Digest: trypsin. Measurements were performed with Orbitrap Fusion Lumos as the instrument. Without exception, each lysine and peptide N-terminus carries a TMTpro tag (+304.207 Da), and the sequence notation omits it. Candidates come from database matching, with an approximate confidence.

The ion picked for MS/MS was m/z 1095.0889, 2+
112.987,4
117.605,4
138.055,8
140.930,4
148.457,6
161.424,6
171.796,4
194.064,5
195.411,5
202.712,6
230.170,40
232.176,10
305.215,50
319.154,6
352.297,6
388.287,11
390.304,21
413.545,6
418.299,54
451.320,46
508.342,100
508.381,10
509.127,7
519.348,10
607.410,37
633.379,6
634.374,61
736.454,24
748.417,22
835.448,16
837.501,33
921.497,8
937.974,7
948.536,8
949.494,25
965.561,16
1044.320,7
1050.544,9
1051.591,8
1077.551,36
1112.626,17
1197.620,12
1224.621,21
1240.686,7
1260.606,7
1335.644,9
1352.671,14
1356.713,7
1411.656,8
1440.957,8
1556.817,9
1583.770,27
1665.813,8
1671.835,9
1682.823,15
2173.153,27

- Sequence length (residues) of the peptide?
  Length: 14 residues.

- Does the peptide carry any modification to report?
  None.

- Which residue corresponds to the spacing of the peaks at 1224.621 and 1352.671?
  Delta = 128.050; match: glutamine (Q) (residue mass 128.059).

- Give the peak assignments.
  451.320 is y1 +K; 508.342 is y2 +G; 607.410 is y3 +V; 736.454 is y4 +E; 837.501 is y5 +T; 965.561 is y6 +Q; 1112.626 is y7 +F; 1240.686 is y8 +Q; 418.299 is b1 +L; 519.348 is b2 +T; 634.374 is b3 +D; 748.417 is b4 +N; 835.448 is b5 +S; 949.494 is b6 +N; 1077.551 is b7 +Q; 1224.621 is b8 +F; 1352.671 is b9 +Q; 948.536 is y6-NH3; 1335.644 is b9-NH3; 390.304 is a1; 921.497 is a6; 305.215 is whole tag

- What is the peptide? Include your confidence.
  - LTDNSNQFQTEVGK	high